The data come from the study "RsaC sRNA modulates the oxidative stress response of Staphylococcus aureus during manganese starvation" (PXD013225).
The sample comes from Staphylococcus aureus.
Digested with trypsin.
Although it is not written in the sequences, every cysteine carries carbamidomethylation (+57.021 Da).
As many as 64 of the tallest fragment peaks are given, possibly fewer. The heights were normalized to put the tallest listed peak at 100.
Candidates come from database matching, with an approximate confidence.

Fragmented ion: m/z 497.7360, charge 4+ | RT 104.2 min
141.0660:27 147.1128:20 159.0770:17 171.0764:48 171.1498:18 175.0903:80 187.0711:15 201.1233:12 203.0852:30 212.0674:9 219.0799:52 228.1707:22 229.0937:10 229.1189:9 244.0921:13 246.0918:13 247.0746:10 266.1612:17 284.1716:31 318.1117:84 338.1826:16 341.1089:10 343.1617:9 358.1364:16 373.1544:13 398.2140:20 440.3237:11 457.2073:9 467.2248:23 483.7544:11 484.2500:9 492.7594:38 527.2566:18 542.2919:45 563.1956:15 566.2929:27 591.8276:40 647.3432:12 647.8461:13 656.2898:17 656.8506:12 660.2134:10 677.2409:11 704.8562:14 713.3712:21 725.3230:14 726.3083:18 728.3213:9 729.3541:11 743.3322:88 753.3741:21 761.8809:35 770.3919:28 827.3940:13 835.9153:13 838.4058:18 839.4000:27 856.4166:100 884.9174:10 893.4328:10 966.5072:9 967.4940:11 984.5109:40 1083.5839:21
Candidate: MADMNNEVVKLSEENHK (0.99)
Chemical formula: C81H134N24O30S2; Calculated mass: 1986.9139 Da; Precursor mass error: +0.5 ppm; Share of listed intensity explained: 80%; Bond coverage: 14 of 16; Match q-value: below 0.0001; Protein match: Cell cycle protein GpsB (gpsB, Q99U42); Stretches of unproven order: M1-A2, S12-E13
Fragment annotation:
mz,ion
147.1128,y1
159.0770,AD-CO internal
175.0903,a2
187.0711,AD internal
201.1233,LS internal
203.0852,b2
219.0799,DM-CO internal
228.1707,VK internal
229.0937,NN internal
229.1189,EV internal
244.0921,NE internal
246.0918,MN internal
247.0746,DM internal
266.1612,y2-H2O
284.1716,y2
318.1117,b3
343.1617,NEV internal
358.1364,NNE internal
398.2140,y3
440.3237,VVKL internal
457.2073,NNEV internal
483.7544,y8-H2O++
484.2500,y8-NH3++
492.7594,y8++
527.2566,y4
542.2919,y9++
563.1956,b5
591.8276,y10++
647.3432,y11-H2O++
647.8461,y11-H2O++ isotope
660.2134,b6-NH3
677.2409,b6
704.8562,y12-NH3++
713.3712,y12++
725.3230,y6-H2O
726.3083,y6-NH3
743.3322,y6
761.8809,y13-NH3++
770.3919,y13++
827.3940,y14-NH3++
835.9153,y14++
838.4058,y7-H2O
856.4166,y7
884.9174,y15-NH3++
893.4328,y15++
966.5072,y8-H2O
984.5109,y8
1083.5839,y9